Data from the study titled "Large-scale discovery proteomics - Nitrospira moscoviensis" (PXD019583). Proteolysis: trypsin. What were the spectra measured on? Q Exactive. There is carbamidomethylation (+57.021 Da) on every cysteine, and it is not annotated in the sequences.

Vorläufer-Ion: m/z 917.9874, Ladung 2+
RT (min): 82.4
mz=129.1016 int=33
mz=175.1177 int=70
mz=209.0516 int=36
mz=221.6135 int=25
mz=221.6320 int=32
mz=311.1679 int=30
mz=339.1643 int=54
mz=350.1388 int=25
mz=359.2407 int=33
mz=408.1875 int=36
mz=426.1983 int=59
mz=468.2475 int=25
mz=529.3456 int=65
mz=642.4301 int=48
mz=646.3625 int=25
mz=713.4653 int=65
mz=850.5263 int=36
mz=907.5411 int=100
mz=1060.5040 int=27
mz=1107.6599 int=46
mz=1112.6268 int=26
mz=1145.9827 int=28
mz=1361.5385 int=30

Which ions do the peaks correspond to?
175.1177 y1; 209.0516 b2-NH3; 311.1679 a3; 339.1643 b3; 359.2407 y3; 408.1875 b4-H2O; 426.1983 b4; 529.3456 y5; 642.4301 y6; 713.4653 y7; 850.5263 y8; 907.5411 y9; 1107.6599 y11

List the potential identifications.
(pyro)-QNLSSSQSLGHALGLALR
How sure: 99%
Also possible: n/a

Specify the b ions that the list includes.
b3 and b4.

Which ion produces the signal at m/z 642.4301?
That peak, m/z 642.4301, is y6: the last 6 residues (LGLALR), charge 1+.